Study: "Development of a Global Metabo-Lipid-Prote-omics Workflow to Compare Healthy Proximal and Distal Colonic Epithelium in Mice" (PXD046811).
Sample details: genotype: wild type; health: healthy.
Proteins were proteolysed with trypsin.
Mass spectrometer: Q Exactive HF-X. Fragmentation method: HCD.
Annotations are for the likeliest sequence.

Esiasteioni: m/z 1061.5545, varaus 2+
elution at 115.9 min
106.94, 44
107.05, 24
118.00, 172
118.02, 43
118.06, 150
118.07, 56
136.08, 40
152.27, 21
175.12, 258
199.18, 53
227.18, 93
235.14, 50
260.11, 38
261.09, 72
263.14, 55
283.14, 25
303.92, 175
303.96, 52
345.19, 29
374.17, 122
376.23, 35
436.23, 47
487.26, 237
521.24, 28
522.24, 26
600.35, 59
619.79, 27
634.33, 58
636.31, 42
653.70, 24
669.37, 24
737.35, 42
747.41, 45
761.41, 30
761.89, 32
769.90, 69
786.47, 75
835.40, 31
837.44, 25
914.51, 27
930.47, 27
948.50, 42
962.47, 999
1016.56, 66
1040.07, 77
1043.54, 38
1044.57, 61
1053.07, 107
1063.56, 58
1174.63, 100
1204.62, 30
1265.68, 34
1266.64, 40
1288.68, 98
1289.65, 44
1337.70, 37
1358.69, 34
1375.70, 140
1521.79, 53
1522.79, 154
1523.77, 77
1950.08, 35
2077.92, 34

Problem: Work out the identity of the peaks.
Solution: y1 at 175.12, y3 at 436.23, y5 at 636.31, y6 at 737.35, y8 at 962.47, y10 at 1174.63, y11 at 1288.68, y12 at 1375.70, y13 at 1522.79, y13++ at 761.89, b2 at 227.18, b4 at 487.26, b5 at 600.35, b6 at 747.41, b8 at 948.50, y9-H2O at 1043.54, y12-NH3 at 1358.69, b8-H2O at 930.47, a2 at 199.18, internal ME at 261.09, internal IME at 374.17, internal MELF at 521.24

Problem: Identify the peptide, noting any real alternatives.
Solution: IIMELFSNIVPQTAENFR
Est. probability: 0.99

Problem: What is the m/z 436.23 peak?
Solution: The signal at m/z 436.23 is annotated y3: the last 3 residues (NFR), charge 1+.

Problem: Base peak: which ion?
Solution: The peak at m/z 962.47 belongs to y8, i.e. the last 8 residues (PQTAENFR), charge 1+.